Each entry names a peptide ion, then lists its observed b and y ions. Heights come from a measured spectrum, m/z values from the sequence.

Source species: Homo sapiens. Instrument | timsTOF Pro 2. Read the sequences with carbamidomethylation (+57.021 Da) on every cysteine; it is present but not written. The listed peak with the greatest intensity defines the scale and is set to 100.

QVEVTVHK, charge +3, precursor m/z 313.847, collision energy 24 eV
284.172  43 "y2"
383.240  23 "y3"
484.288  54 "y4"
583.356  100 "y5"
712.399  28 "y6"

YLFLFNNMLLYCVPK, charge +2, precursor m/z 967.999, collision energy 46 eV
343.234  81 "y3"
424.223  100 "b3"
779.412  89 "y6"
892.496  81 "y7"
1023.537  30 "y8"
1137.579  19 "y9"
1156.586  54 "b9"
1251.622  39 "y10"
1511.775  49 "y12"

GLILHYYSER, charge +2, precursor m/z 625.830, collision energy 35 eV
284.197  70 "b3"
534.340  100 "b5"
554.257  73 "y4"
854.379  45 "y6"
967.463  81 "y7"

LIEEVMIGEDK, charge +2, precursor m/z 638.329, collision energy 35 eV
262.140  33 "y2"
356.218  26 "b3"
391.182  23 "y3"
448.204  68 "y4"
485.261  21 "b4"
561.288  61 "y5"
584.329  51 "b5"
692.328  68 "y6"
715.370  89 "b6"
791.397  52 "y7"
920.439  59 "y8"
1049.482  100 "y9"
1162.566  34 "y10"

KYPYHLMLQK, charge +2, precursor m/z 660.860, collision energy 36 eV
292.166  100 "b2"
388.255  82 "y3"
519.296  91 "y4"
632.380  33 "y5"
769.439  98 "y6"
802.425  95 "b6"
932.502  79 "y7"
933.465  96 "b7"
1029.555  95 "y8"
1046.549  44 "b8"
1192.618  89 "y9"

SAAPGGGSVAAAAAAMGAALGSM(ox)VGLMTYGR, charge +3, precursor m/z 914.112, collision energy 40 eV
399.202  55 "y7++"
686.342  82 "y13++"
851.410  100 "y17++"
1078.537  44 "y23++"
1110.554  36 "b15"
1241.594  66 "b16"

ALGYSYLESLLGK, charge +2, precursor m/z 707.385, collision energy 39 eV
204.134  33 "y2"
242.150  26 "b3"
317.218  59 "y3"
405.213  37 "b4"
430.302  47 "y4"
492.245  42 "b5"
517.334  59 "y5"
646.377  40 "y6"
655.309  17 "b6"
759.461  60 "y7"
922.524  36 "y8"
984.467  7 "b9"
1009.556  100 "y9"
1172.620  20 "y10"
1210.635  10 "b11"
1229.641  43 "y11"
1342.725  3 "y12"

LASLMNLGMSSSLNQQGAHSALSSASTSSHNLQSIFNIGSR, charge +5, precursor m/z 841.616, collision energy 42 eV
319.172  25 "y3"
432.257  13 "y4"
447.246  28 "y8++"
516.285  11 "b5"
546.299  20 "y5"
624.838  8 "y11++"
630.328  31 "b6"
693.368  100 "y6"
736.884  29 "y13++"
743.412  23 "b7"
780.400  27 "y14++"
800.433  33 "b8"
806.452  14 "y7"
830.924  20 "y15++"
874.440  41 "y16++"
893.484  34 "y8"
909.958  27 "y17++"
931.474  13 "b9"
953.474  24 "y18++"
1014.485  17 "b20++"
1018.506  14 "b10"
1021.543  12 "y9"
1050.004  10 "b21++"
1053.532  21 "y20++"
1106.546  22 "b22++"
1132.567  21 "y22++"
1134.627  15 "y10"
1192.570  26 "b12"
1193.578  14 "b24++"
1201.096  3 "y23++"
1248.670  8 "y11"
1265.126  15 "y25++"
1419.697  21 "b14"